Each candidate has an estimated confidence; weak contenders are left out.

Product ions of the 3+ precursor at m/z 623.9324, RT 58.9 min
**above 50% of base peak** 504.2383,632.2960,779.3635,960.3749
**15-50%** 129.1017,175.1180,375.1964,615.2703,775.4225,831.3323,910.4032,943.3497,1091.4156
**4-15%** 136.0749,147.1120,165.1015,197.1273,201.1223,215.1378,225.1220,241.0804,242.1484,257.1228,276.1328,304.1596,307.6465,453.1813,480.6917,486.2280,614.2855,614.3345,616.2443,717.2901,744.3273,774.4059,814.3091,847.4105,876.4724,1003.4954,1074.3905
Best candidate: NGGSHYTNEMFQEAER 99%
Modifications: none | Chemical formula: C77H112N24O29S | Theoretical neutral mass: 1868.7748 Da | Matched intensity: 77% | Bond coverage: 11 of 15 | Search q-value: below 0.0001
Ions assigned:
136.0749 → Imm-Y
175.1180 → y(1)
276.1328 → int(FQ)
304.1596 → y(2)
307.6465 → y(5)-H2O(2+)
375.1964 → y(3)
453.1813 → b(5)
480.6917 → b(9)(2+)
486.2280 → y(4)-H2O
504.2383 → y(4)
614.2855 → y(5)-H2O
615.2703 → y(5)-NH3
616.2443 → b(6)
632.2960 → y(5)
717.2901 → b(7)
779.3635 → y(6)
814.3091 → b(8)-NH3
831.3323 → b(8)
910.4032 → y(7)
943.3497 → b(9)-NH3
960.3749 → b(9)
1074.3905 → b(10)-NH3
1091.4156 → b(10)

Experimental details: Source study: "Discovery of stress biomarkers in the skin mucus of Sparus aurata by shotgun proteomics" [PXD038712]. The sample analysed here came from Sparus aurata. The sample: material: skin mucus; treatment: hypoxia. The protease used was trypsin. The measurements were made on Q Exactive.